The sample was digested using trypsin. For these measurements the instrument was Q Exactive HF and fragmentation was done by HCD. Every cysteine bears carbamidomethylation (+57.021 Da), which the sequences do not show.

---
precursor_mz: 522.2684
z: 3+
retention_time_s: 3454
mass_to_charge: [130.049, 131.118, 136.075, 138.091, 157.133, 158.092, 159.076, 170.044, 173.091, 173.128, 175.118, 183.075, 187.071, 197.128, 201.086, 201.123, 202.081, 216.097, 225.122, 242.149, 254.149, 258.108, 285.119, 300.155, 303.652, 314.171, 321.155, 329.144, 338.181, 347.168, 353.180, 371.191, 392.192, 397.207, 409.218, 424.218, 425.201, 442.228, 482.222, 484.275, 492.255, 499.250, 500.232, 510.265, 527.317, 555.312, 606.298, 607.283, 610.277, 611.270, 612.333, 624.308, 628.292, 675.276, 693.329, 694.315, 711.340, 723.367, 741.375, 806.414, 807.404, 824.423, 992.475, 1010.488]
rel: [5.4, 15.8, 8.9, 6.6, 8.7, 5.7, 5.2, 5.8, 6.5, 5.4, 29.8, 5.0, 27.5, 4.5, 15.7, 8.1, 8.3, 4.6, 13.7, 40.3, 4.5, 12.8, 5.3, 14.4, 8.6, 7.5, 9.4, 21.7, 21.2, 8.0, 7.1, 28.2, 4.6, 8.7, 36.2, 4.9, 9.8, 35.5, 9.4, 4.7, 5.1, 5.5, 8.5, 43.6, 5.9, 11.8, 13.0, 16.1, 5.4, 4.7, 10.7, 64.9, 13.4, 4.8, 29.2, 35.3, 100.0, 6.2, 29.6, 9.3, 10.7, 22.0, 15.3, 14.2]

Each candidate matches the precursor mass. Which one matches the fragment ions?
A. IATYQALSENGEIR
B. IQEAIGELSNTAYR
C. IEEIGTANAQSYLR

IQEAIGELSNTAYR, option B.

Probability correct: 0.99
Peak labels: 136.08 (imm. Y); 158.09 (y1-17); 159.08 (int GE-28); 173.09 (int TA); 173.13 (int LS-28); 175.12 (y1); 183.08 (int EA-18); 187.07 (int GE); 201.09 (int EA); 201.12 (int LS); 202.08 (int SN); 216.10 (int NT); 225.12 (b2-17); 242.15 (b2); 258.11 (int QE); 300.16 (int IGE); 303.65 (y5-18^2); 314.17 (int EAI); 321.16 (y2-17); 329.14 (int QEA); 338.18 (y2); 347.17 (y6-18^2); 353.18 (b3-18); 371.19 (b3); 392.19 (y3-17); 409.22 (y3); 424.22 (b4-18); 425.20 (b4-17); 442.23 (b4); 492.26 (y4-18); 510.27 (y4); 527.32 (a5); 555.31 (b5); 606.30 (y5-18); 607.28 (y5-17); 612.33 (b6); 624.31 (y5); 693.33 (y6-18); 694.32 (y6-17); 711.34 (y6); 723.37 (b7-18); 741.38 (b7); 806.41 (y7-18); 807.40 (y7-17); 824.42 (y7); 992.48 (y9-18); 1010.49 (y9)